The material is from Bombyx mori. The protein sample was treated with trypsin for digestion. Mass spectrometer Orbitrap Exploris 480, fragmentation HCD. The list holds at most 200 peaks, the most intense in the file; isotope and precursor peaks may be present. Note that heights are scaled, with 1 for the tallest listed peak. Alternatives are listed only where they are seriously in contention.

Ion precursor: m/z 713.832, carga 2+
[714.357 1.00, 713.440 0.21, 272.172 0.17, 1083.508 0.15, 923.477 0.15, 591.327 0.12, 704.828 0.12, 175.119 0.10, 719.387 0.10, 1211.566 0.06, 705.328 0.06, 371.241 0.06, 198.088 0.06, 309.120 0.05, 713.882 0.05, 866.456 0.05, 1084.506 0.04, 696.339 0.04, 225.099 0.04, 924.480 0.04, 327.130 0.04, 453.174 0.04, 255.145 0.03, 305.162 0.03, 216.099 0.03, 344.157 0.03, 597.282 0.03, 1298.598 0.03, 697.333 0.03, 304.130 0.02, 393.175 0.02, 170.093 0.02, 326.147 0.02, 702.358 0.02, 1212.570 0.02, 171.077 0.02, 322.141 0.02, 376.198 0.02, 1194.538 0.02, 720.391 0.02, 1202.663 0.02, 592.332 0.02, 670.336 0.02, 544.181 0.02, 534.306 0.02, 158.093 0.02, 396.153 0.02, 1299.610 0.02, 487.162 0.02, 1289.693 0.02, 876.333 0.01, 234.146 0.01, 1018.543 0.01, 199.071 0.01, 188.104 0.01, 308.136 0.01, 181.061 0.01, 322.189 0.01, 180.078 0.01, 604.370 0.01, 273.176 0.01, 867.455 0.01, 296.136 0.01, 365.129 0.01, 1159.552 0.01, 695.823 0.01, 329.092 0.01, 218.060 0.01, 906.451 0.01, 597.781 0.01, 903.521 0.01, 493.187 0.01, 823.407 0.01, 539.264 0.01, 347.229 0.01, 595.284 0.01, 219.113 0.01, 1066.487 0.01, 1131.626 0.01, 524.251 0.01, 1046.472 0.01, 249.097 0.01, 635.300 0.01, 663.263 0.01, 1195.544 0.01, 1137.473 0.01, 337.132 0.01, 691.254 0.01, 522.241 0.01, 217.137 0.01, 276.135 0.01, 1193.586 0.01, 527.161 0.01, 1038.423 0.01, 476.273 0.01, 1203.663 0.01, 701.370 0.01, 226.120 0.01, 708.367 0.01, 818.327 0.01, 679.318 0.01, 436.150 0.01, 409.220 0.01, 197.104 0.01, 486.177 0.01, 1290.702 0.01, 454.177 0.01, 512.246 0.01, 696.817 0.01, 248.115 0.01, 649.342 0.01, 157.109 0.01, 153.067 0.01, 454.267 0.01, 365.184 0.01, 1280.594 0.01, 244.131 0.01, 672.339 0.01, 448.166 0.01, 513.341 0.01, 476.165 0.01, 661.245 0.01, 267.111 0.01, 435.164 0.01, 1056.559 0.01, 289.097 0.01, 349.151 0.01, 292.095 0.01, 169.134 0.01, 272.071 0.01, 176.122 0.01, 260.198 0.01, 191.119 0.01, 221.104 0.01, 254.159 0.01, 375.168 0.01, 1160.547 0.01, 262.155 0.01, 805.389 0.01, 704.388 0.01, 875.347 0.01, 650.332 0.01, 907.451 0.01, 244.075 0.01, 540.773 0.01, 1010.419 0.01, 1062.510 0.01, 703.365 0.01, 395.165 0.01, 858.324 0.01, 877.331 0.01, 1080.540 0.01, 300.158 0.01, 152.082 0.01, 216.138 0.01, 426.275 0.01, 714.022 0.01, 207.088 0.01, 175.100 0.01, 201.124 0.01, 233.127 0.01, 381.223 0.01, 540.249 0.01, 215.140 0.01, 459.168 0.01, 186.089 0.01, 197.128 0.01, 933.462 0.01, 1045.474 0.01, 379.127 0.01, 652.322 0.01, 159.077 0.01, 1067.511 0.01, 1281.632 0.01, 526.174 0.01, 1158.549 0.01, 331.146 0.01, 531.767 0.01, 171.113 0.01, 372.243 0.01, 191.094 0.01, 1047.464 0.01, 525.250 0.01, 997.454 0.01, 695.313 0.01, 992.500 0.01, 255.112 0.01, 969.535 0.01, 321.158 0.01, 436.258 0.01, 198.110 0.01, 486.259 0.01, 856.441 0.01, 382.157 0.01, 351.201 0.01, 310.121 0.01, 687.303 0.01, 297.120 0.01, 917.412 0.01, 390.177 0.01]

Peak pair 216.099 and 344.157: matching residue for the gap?
Observed 128.058, residue mass 128.059, matched to glutamine (Q).

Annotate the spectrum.
272.172 -> y2; 1083.508 -> y9; 923.477 -> y8; 591.327 -> y5; 704.828 -> prec-18^2; 175.119 -> y1; 719.387 -> y6; 1211.566 -> y10; 705.328 -> prec-18^2+i; 371.241 -> y3; 198.088 -> b2-18; 866.456 -> y7; 1084.506 -> y9+i; 924.480 -> y8+i; 327.130 -> b3-17; 255.145 -> y2-17; 216.099 -> b2; 344.157 -> b3; 1298.598 -> y11; 326.147 -> b3-18; 702.358 -> y6-17; 1212.570 -> y10+i; 1194.538 -> y10-17; 720.391 -> y6+i; 592.332 -> y5+i; 544.181 -> b5-17; 534.306 -> y4; 158.093 -> y1-17; 1299.610 -> y11+i; 487.162 -> b4-17; 876.333 -> b8-17; 199.071 -> b2-17; 188.104 -> a2; 273.176 -> y2+i; 867.455 -> y7+i; 365.129 -> int C(cam)GF; 218.060 -> int C(cam)G; 906.451 -> y8-17; 493.187 -> int QC(cam)GF; 1066.487 -> y9-17; 1195.544 -> y10-17+i; 1137.473 -> b10-18; 691.254 -> b6-17; 276.135 -> int FQ; 818.327 -> b7-18; 486.177 -> b4-18; 157.109 -> y1-18; 1280.594 -> y11-18; 289.097 -> int QC(cam); 349.151 -> int QGY; 169.134 -> int VP-28; 176.122 -> y1+i; 875.347 -> b8-18; 907.451 -> y8-17+i; 703.365 -> y6-17+i; 877.331 -> b8-17+i; 186.089 -> int QG; 197.128 -> int VP; 372.243 -> y3+i; 390.177 -> int GFQG

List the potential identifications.
QSQC(cam)GFQGYVPR (0.99)
Probable co-eluting peptide: HSAIDAIDKELSK/2 at m/z 713.88, with 225.099 -> b2; 234.146 -> y2; 296.136 -> b3; 347.229 -> y3; 409.220 -> b4; 476.273 -> y4; 524.251 -> b5; 595.284 -> b6; 604.370 -> y5; 708.367 -> b7; 903.521 -> y8; 1018.543 -> y9; 1080.540 -> b10; 1131.626 -> y10; 1202.663 -> y11; 1289.693 -> y12